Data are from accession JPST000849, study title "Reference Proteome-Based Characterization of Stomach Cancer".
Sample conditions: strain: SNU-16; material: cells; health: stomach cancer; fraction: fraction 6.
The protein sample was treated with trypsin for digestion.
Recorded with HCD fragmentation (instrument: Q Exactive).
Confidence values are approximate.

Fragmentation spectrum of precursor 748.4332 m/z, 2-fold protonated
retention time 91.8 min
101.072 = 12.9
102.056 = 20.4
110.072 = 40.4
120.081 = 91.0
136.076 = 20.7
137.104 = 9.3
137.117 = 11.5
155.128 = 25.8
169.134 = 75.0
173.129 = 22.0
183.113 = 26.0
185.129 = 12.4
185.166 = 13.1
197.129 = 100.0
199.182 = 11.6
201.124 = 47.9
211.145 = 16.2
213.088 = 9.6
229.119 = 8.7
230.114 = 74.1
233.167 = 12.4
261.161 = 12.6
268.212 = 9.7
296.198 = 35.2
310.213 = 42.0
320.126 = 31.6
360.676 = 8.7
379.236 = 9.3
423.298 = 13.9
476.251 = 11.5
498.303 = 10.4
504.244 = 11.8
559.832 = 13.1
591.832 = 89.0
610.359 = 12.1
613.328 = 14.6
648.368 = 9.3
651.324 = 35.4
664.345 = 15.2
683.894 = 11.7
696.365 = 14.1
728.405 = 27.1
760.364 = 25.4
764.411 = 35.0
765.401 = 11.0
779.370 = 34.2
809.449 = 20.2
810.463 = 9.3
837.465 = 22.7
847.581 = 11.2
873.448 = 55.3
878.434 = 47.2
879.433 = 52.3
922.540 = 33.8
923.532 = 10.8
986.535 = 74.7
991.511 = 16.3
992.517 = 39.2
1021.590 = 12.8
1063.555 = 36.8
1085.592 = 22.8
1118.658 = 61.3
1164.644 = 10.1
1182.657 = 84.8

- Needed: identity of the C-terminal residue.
  K, that is, lysine.

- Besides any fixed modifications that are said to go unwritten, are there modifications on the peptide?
  Yes, the peptide carries oxidation on M8 and a heavy SILAC label on K13.

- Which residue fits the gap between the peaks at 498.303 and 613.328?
  A residue mass of 115.027, that of aspartate (D), matches the observed gap of 115.025.

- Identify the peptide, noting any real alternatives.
  * ISLPVILM[Oxidation]DETLK[Label:13C(6)15N(2)], 99%

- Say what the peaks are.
  m/z 102.056: imm E
m/z 137.117: y1-H2O
m/z 155.128: y1
m/z 173.129: a2
m/z 183.113: b2-H2O
m/z 201.124: b2
m/z 268.212: y2
m/z 296.198: b3-H2O
m/z 310.213: int LPV
m/z 423.298: int LPVI
m/z 498.303: y4
m/z 559.832: y10-CH4SO++
m/z 591.832: y10++
m/z 613.328: y5
m/z 648.368: y11++
m/z 696.365: y6-CH4SO
m/z 760.364: y6
m/z 809.449: y7-CH4SO
m/z 873.448: y7
m/z 922.540: y8-CH4SO
m/z 986.535: y8
m/z 1118.658: y10-CH4SO
m/z 1164.644: y10-H2O
m/z 1182.657: y10

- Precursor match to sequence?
  Computed m/z 748.4302, giving +4.0 ppm error.

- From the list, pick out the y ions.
  y1, y2, y4, y5, y6, y7, y8, y10 and y11.

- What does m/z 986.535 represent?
  mz=986.535; ion=y8; description=the last 8 residues (ILMDETLK), charge 1+

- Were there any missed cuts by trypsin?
  No.